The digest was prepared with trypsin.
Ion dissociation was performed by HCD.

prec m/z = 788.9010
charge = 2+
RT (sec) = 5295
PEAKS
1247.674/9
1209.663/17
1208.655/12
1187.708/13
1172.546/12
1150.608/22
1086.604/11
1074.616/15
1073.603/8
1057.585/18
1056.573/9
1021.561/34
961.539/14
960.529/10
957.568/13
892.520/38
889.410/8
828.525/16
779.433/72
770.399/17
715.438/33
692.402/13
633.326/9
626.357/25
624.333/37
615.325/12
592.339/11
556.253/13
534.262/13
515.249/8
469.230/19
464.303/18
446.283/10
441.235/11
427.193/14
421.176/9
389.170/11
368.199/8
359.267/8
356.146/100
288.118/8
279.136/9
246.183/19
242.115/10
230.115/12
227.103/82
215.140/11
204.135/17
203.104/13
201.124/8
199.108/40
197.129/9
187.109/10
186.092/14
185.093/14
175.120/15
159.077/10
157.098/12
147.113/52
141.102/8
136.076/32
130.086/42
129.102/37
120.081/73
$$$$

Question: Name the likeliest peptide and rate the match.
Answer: [-17.0265]-QFAPEEISSM[+15.9949]VLVK
Match probability: 99%
Alternative assignments: none

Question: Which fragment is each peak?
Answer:
147.113 y1
246.183 y2
359.267 y3
692.402 y6
779.433 y7
892.520 y8
1021.561 y9
1150.608 y10
1247.674 y11
624.333 y11(2+)
427.193 b4
129.102 y1-18
130.086 y1-17
715.438 y7-64
828.525 y8-64
957.568 y9-64
1086.604 y10-64
615.325 y11-18(2+)
356.146 internal PEE
421.176 internal SSM[+15.9949]V
469.230 internal PEEI
120.081 Imm-F

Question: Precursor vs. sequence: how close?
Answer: From the calculated m/z, 788.9000, an error of +1.3 ppm follows.

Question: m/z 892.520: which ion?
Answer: Assignment for m/z 892.520: y8, i.e. the last 8 residues (ISSMVLVK), charge 1+.

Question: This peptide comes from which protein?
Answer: Heat shock protein 70 (B6VD12, Undaria pinnatifida), residues 116 to 129.

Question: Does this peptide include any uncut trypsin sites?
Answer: No.